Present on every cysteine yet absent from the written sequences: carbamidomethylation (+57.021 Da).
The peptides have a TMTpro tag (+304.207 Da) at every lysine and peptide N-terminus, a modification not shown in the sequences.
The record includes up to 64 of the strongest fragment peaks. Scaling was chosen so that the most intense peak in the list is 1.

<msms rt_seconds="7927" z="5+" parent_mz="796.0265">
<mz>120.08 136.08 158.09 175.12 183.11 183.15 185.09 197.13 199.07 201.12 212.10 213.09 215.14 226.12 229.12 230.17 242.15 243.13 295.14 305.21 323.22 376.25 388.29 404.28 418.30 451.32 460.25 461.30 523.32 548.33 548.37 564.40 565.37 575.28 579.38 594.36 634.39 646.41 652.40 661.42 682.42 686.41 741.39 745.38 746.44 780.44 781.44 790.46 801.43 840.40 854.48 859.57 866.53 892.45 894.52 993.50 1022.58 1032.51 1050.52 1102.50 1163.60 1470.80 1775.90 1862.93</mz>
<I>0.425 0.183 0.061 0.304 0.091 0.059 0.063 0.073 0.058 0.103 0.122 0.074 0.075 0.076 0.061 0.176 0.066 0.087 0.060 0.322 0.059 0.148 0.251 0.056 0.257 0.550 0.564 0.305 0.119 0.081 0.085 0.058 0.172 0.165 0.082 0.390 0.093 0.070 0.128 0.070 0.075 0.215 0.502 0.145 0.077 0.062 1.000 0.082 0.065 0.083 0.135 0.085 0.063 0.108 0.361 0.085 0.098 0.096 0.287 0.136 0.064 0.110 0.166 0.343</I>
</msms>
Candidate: AFAM(ox)IIDKLEEDISSSMTNSTAASRPPVTLR
Reliability: 0.90
Modifications: oxidation on M4 | Molecular formula: C159[13C]14H289N41[15N]4O56S2 | Precursor mass error: +0.5 ppm | Matched intensity: 32% | Bond coverage: 12 of 30 | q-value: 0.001 | Source protein: Poly(rC)-binding protein 2 (Pcbp2, Q61990) | Residues: 71-101 | Residues whose order the peaks leave open: I6-I13, T18-R25, V28-L30
Assignments:
120.08: F immonium
158.09: y1-NH3
175.12: y1
305.21: cleaved tag
376.25: b1
523.32: b2
594.36: b3
661.42: int. IDK
682.42: y6
741.39: b4
790.46: int. DKLE
801.43: y15 2+
854.48: b5
1163.60: b27 3+
1470.80: y14
1775.90: y17
1862.93: y18

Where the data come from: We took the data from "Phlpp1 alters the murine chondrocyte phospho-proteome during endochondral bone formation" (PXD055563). This one is from Mus musculus. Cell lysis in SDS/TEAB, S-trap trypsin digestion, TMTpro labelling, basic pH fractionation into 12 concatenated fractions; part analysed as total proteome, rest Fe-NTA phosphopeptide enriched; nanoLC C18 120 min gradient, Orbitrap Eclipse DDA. Proteins were digested with trypsin.